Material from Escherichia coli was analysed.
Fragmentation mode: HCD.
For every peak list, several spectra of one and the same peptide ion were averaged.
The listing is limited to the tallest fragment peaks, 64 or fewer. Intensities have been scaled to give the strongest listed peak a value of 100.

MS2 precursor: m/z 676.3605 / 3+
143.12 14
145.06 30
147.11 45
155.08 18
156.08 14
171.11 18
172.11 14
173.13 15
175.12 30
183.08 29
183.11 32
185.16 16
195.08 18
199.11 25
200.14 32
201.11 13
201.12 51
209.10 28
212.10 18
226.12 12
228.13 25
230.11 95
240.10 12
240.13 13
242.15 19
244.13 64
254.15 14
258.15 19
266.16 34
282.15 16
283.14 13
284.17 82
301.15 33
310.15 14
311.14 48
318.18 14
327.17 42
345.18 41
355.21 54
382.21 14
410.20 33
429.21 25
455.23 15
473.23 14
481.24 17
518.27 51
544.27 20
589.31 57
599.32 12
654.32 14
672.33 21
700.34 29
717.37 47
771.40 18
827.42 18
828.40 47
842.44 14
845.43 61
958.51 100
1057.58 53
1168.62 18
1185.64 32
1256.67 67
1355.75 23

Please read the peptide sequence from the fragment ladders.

Precursor record: m/z 676.3605 | charge 3+ | neutral mass 2026.060 Da.

Starting from water plus a proton (19.018), the y series reads from the C-terminus:
y1 147.11: +128.09 = K
y2 284.17: +137.06 = H
y3 355.21: +71.04 = A
y4 518.27: +163.06 = Y
y5 589.31: +71.04 = A
y6 717.37: +128.06 = Q
y7 845.43: +128.06 = Q
y8 958.51: +113.08 = L/I
y9 1057.58: +99.07 = V
y10 1185.64: +128.06 = Q
y11 1256.67: +71.03 = A
y12 1355.75: +99.08 = V
MH+ exceeds the last y ion by 671.32, corresponding to an unread stretch

b series, read from the N-terminus, starting from a proton (1.007):
b2 145.06: +144.05 = a gap (could be G + S, in either order)
b3 244.13: +99.07 = V
b4 345.18: +101.05 = T
b5 473.23: +128.05 = Q
b6 544.27: +71.04 = A
b7 672.33: +128.06 = Q
b8 771.40: +99.07 = V
b9 842.44: +71.04 = A

Partial sequence: <144.05>VTQAQVAQVLQQAYAHK. L = Leu or Ile.

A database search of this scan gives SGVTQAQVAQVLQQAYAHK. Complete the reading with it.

144.05: SG, 144.053 by calculation
Whole peptide: calculated 2026.060 Da, measured 2026.060.

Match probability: 99%
Peak assignments: 143.12 is internal VA-28; 145.06 is b2; 147.11 is y1; 171.11 is internal VA; 173.13 is internal VT-28; 183.11 is internal VT-18; 200.14 is internal QV-28; 201.12 is internal VT; 209.10 is internal AH; 212.10 is internal TQ-18; 226.12 is b3-18; 228.13 is internal QV; 230.11 is internal TQ; 240.13 is internal GVT-18; 242.15 is internal LQ; 244.13 is b3; 258.15 is internal GVT; 266.16 is y2-18; 283.14 is internal TQA-18; 284.17 is y2; 301.15 is internal TQA; 327.17 is b4-18; 345.18 is b4; 355.21 is y3; 429.21 is internal TQAQ; 455.23 is b5-18; 473.23 is b5; 518.27 is y4; 544.27 is b6; 589.31 is y5; 654.32 is b7-18; 672.33 is b7; 700.34 is y6-17; 717.37 is y6; 771.40 is b8; 828.40 is y7-17; 842.44 is b9; 845.43 is y7; 958.51 is y8; 1057.58 is y9; 1168.62 is y10-17; 1185.64 is y10; 1256.67 is y11; 1355.75 is y12